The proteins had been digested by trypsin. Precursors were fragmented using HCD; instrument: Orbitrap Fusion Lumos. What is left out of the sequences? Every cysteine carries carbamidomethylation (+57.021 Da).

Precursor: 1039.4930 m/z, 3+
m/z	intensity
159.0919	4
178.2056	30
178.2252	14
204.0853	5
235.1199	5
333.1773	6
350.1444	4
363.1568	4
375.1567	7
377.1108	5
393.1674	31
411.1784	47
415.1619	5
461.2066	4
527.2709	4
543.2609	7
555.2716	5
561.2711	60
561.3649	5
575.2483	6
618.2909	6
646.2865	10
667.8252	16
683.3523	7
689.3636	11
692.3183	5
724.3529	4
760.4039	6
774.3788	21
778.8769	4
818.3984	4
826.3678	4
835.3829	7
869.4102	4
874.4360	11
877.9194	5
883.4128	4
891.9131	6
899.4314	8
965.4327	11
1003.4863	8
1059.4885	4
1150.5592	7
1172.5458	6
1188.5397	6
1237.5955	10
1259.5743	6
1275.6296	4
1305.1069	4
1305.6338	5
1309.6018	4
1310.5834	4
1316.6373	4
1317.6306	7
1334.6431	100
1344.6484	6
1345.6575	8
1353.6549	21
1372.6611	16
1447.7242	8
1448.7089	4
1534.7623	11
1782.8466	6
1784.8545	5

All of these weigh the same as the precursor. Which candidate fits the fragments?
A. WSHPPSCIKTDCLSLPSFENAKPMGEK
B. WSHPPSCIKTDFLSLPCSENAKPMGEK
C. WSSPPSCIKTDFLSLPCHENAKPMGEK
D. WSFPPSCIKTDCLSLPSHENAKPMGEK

WSHPPSCIKTDCLSLPSFENAKPMGEK, choice A. Looking at matched b and y ions, we get 20 for A, 12 for B, 7 for C and 7 for D.

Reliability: 99%
Fragment annotation: 1334.64 y12, 561.27 y5, 411.18 b3, 393.17 b3-H2O, 1353.65 y24 2+, 667.83 y12 2+, 874.44 y8, 1534.76 y14, 965.43 b8, 689.36 y6, 646.29 internal-PSFENA, 1237.60 y11, 1003.49 y9, 1447.72 y13, 1150.56 y10, 835.38 b14 2+, 543.26 y5-H2O, 683.35 internal-PPSCIK, 1317.63 y12-NH3, 333.18 y3, 760.40 y7, 575.25 internal-PSFEN, 1782.85 b15, 891.91 b15 2+, 1344.65 y24-H2O 2+, 235.12 internal-HP, 692.32 b6, 377.11 internal-TDC, 415.16 internal-PMGE, 1316.64 y12-H2O, 826.37 b14-H2O 2+, 1309.60 b11, 883.41 b15-NH3 2+, 159.09 Imm-W, 461.21 internal-PSFE